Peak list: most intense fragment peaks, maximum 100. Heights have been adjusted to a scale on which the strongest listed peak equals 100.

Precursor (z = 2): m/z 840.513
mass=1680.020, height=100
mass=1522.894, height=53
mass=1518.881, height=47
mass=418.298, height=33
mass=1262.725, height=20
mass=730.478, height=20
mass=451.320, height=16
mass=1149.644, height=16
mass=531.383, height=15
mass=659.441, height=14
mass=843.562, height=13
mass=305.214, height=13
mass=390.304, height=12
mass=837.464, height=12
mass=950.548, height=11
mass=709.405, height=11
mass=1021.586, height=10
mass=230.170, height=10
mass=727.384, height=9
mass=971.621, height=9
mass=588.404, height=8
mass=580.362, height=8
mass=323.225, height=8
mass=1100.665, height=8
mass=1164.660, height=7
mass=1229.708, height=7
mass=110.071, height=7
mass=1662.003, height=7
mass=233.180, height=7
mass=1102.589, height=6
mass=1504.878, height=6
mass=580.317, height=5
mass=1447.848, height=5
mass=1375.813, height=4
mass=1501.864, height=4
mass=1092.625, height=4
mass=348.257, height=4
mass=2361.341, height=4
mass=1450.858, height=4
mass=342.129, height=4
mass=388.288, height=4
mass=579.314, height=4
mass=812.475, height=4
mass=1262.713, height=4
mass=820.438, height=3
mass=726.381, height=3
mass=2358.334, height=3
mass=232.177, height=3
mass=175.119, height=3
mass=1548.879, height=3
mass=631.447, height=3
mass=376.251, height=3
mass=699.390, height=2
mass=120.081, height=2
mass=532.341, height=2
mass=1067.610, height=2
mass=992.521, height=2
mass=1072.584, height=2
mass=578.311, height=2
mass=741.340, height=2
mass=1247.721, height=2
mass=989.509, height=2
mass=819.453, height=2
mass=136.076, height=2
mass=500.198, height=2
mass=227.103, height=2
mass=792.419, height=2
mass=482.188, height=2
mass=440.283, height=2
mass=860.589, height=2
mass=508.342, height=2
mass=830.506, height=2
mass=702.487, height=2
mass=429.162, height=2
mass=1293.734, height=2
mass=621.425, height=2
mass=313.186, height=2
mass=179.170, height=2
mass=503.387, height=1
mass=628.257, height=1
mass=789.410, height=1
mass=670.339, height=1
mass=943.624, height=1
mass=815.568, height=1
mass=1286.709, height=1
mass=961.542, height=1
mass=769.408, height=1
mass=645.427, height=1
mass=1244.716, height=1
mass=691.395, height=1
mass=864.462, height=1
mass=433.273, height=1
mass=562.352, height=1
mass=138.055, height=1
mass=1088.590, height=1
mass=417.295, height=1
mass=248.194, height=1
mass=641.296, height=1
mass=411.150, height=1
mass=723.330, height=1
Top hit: (+304.21)-LLGAALQEEK(+304.21)
ID confidence: 0.99
Modified residues: a TMTpro tag on the N-terminus and a TMTpro tag on K10
Molecular formula: C63[13C]14H132N14[15N]4O22
Calculated mass: 1679.0115 Da
Intensity explained: 56%
Bond coverage: 9 of 9
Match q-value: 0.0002
Protein: Adenylyltransferase and sulfurtransferase MOCS3 (Mocs3, A0ABK0L1R3)
Protein positions: 480-489
Neutral mass: 1679.011 Da
Labelled peaks: {"1680.020": "p", "418.298": "b1", "1262.725": "y9", "730.478": "b5", "451.320": "y1", "1149.644": "y8", "531.383": "b2", "659.441": "b4", "843.562": "b6", "305.214": "tag ion", "390.304": "a1", "837.464": "y4", "950.548": "y5", "709.405": "y3", "1021.586": "y6", "971.621": "b7", "588.404": "b3", "580.362": "y2", "1100.665": "b8", "1229.708": "b9", "1092.625": "y7", "820.438": "y4-NH3", "631.447": "a4", "819.453": "y4-H2O", "702.487": "a5", "313.186": "internal-ALQ", "503.387": "a2", "943.624": "a7", "815.568": "a6", "1244.716": "y9-H2O", "691.395": "y3-H2O", "562.352": "y2-H2O"}

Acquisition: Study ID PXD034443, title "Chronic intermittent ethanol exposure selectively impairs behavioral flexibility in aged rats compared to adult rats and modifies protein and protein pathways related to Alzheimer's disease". Organism: Rattus norvegicus. The sample: material: hippocampus; time: aged (70 weeks old at start); tmt mix: ethanol gavage and water gavage rats; fraction: 10. Protease used: trypsin. Instrument of acquisition: Q Exactive HF.